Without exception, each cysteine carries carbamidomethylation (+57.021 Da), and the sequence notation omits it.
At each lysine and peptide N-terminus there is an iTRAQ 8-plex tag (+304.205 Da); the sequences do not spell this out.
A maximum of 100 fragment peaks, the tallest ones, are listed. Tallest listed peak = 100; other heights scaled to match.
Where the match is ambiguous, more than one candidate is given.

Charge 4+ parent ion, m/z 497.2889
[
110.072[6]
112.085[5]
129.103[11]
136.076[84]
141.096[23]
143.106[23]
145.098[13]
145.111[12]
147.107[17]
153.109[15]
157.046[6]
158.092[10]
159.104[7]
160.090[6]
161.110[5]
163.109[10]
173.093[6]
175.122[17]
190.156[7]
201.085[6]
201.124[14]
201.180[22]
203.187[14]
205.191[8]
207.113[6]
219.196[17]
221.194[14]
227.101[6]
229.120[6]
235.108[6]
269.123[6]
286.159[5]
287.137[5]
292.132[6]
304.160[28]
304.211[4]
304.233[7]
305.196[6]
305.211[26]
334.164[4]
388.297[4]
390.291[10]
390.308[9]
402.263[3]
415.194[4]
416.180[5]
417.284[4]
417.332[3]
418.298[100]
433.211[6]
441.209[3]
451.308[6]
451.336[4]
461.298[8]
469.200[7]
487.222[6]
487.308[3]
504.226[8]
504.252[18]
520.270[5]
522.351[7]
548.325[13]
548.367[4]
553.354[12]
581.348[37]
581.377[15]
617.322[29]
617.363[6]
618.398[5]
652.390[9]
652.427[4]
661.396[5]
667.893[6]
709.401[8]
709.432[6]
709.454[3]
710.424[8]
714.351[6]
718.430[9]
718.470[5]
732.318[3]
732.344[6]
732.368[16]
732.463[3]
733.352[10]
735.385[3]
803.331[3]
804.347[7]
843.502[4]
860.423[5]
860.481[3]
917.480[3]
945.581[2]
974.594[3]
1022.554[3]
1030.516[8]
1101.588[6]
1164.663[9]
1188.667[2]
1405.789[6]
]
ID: LYAGLKDLAEER
Confidence in the match: 99%
Elemental formula: C75[13C]14H148N22[15N]2O26
Mass error: -7.1 ppm
Matched intensity: 38%
Bond coverage: 10 of 11
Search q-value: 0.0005
From protein: Spectrin beta chain, non-erythrocytic 1 (Sptbn1, Q62261)
Taxon: Mus musculus
Neutral mass: 1985.126 Da
Order taken from the database: L8-A9
Fragment annotation: 136.076 imm(Y), 158.092 y1-NH3, 175.122 y1, 287.137 y2-NH3, 292.132 internal YAG, 304.160 y2, 305.211 tag ion, 390.308 a1, 415.194 y3-H2O, 416.180 y3-NH3, 418.298 b1, 433.211 y3, 487.222 y4-NH3, 553.354 a2, 617.322 y5, 652.390 b3, 667.893 y9(2+), 709.432 b4, 714.351 y6-H2O, 732.344 y6, 1164.663 y7, 1405.789 y10

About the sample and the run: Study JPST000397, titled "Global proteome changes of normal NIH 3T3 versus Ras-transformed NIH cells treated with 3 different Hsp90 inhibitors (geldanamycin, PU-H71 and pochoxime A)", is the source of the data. Organism of origin: Mus musculus. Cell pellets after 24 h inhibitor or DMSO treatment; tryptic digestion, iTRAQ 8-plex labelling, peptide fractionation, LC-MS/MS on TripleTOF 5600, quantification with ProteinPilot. Conditions of this sample: material: cultured fibroblast cells; time: 24 h treatment; medium: DMEM with 10% fetal bovine serum; mixed in run: normal NIH-3T3 and Ras-transformed NIH-3T3 cells treated with vehicle (DMSO), geldanamycin, PU-H71 or pochoxime A. The proteins underwent trypsin digestion. The instrument was TripleTOF 5600.